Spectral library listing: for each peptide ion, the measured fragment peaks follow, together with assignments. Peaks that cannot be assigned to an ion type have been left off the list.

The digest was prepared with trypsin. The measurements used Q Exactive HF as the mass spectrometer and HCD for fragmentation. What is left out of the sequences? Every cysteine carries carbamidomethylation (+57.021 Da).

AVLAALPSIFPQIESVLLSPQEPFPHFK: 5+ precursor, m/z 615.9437
101.071 (9) [Imm-Q]
102.055 (13) [Imm-E]
110.071 (8) [Imm-H]
120.080 (100) [Imm-F]
129.102 (8) [y1-H2O]
130.086 (8) [y1-NH3]
143.117 (75) [a2]
147.112 (14) [y1]
157.096 (9) [internal PS-CO]
157.133 (13) [internal LA-CO]
159.112 (16) [internal SV-CO]
171.112 (28) [b2]
173.128 (6) [internal SI-CO]
185.091 (10) [internal PS]
185.128 (16) [internal LA]
187.107 (11) [internal SV]
199.180 (11) [internal LL-CO]
201.122 (12) [internal SI]
211.143 (5) [internal LP]
217.133 (6) [internal FP-CO]
226.117 (66) [internal PQ]
227.174 (9) [internal LL]
235.117 (13) [internal PH]
245.126 (5) [internal FP]
256.164 (29) [internal LAA]
258.108 (9) [internal QE]
280.164 (13) [internal LPS-H2O]
284.196 (22) [b3]
294.179 (14) [y2]
298.174 (7) [internal LPS]
300.190 (10) [internal SVL]
339.201 (9) [internal PQI]
355.159 (27) [internal PQE]
355.232 (26) [b4]
369.248 (6) [internal LAAL]
386.710 (9) [y6++]
398.273 (10) [a5]
426.269 (41) [b5]
431.235 (6) [y3]
442.191 (9) [internal SPQE]
445.241 (14) [internal PSIF]
468.243 (23) [internal PQIE]
506.251 (6) [y8-H2O++]
510.280 (6) [y4-H2O]
511.357 (8) [a6]
528.290 (47) [y4]
539.351 (32) [b6]
555.273 (11) [y9-NH3++]
563.785 (66) [y9++]
607.300 (30) [y10++]
654.341 (9) [internal PQIESV]
670.354 (14) [internal PSIFPQ]
705.424 (6) [b8-H2O]
720.381 (6) [y12++]
720.882 (8) [y12++ iso1]
772.411 (70) [y6]
883.439 (11) [y7-H2O]
901.449 (15) [y7]
1012.484 (12) [y8-NH3]
1029.505 (9) [y8]
1126.563 (53) [y9]
1213.593 (36) [y10]
1326.668 (13) [y11]
Match probability: 0.99

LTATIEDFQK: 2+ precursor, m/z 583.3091
101.071 (7) [Imm-Q]
102.056 (4) [Imm-E]
120.081 (23) [Imm-F]
129.103 (38) [y1-H2O]
130.086 (30) [y1-NH3]
145.097 (23) [internal TA-CO]
147.113 (41) [y1]
155.081 (7) [internal TA-H2O]
173.092 (20) [internal TA]
187.144 (100) [a2]
197.129 (76) [b2-H2O]
215.139 (57) [b2]
243.134 (15) [internal IE]
245.078 (5) [internal ED]
256.129 (15) [internal TAT-H2O]
257.161 (12) [y2-H2O]
258.145 (14) [y2-NH3]
268.165 (31) [b3-H2O]
274.139 (6) [internal TAT]
275.172 (17) [y2]
276.134 (11) [internal FQ]
286.176 (4) [b3]
358.161 (11) [internal IED]
369.214 (11) [b4-H2O]
387.225 (7) [b4]
391.162 (5) [internal DFQ]
422.240 (31) [y3]
459.209 (9) [internal TIED]
467.239 (6) [y8-H2O++]
517.763 (7) [y9-H2O++]
520.241 (5) [y4-NH3]
537.267 (31) [y4]
648.299 (9) [y5-H2O]
666.310 (54) [y5]
779.393 (44) [y6]
880.441 (51) [y7]
933.464 (8) [y8-H2O]
951.479 (78) [y8]
1034.517 (7) [y9-H2O]
1052.532 (28) [y9]
Match probability: 0.99

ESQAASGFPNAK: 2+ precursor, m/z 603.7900
101.071 (26) [Imm-Q]
102.055 (6) [a1]
120.081 (4) [Imm-F]
129.102 (15) [y1-H2O]
130.086 (5) [y1-NH3]
147.113 (15) [y1]
158.092 (9) [internal NA-CO]
186.087 (5) [internal NA]
189.087 (7) [a2]
198.088 (7) [internal SQ-H2O]
199.072 (12) [b2-H2O]
200.103 (6) [internal QA]
201.123 (5) [y2-NH3]
212.103 (15) [internal PN]
216.098 (10) [internal SQ]
218.150 (8) [y2]
283.140 (17) [internal PNA]
287.135 (5) [internal SQA]
315.166 (5) [y3-NH3]
327.130 (54) [b3-H2O]
332.193 (4) [y3]
345.141 (11) [b3]
398.167 (26) [b4-H2O]
412.219 (17) [y4-NH3]
416.178 (4) [b4]
429.245 (100) [y4]
469.204 (6) [b5-H2O]
486.749 (8) [y10-H2O++]
576.314 (8) [y5]
594.784 (8) [parent-H2O++]
633.333 (30) [y6]
720.367 (57) [y7]
791.404 (40) [y8]
862.441 (28) [y9]
Match probability: 0.99

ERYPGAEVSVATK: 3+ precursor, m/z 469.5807
102.055 (29) [a1]
127.087 (3) [internal PG-CO]
129.102 (31) [y1-H2O]
130.086 (15) [y1-NH3]
136.076 (18) [Imm-Y]
143.118 (4) [internal VA-CO]
145.097 (4) [internal AT-CO]
147.113 (31) [y1]
155.081 (6) [internal PG]
159.113 (29) [internal VS-CO]
171.113 (3) [internal VA]
173.092 (15) [internal AT]
187.108 (18) [internal VS]
201.087 (11) [internal AE]
201.123 (10) [y4-NH3++]
226.118 (3) [internal PGA]
230.150 (10) [y2-H2O]
248.160 (46) [y2]
258.145 (11) [internal SVA]
268.141 (5) [b2-H2O]
269.124 (12) [b2-NH3]
286.151 (19) [b2]
293.143 (3) [b5-H2O++]
301.187 (8) [y3-H2O]
302.687 (2) [y6++]
319.197 (60) [y3]
337.666 (5) [b6++]
355.160 (5) [internal PGAE]
359.192 (7) [internal SVAT]
393.182 (3) [b7-H2O++]
402.187 (4) [b7++]
418.266 (25) [y4]
421.219 (7) [a3]
431.203 (19) [b3-H2O]
449.214 (30) [b3]
487.288 (6) [y5-H2O]
505.298 (100) [y5]
575.293 (9) [a5]
585.278 (26) [b5-H2O]
586.355 (4) [y6-H2O]
603.288 (70) [b5]
604.366 (51) [y6]
646.330 (39) [a6]
656.315 (15) [b6-H2O]
674.325 (69) [b6]
715.399 (15) [y7-H2O]
733.408 (24) [y7]
775.373 (26) [a7]
785.358 (10) [b7-H2O]
803.367 (87) [b7]
804.447 (5) [y8]
843.454 (3) [y9-H2O]
861.467 (5) [y9]
902.436 (3) [b8]
971.455 (3) [b9-H2O]
Match probability: 0.99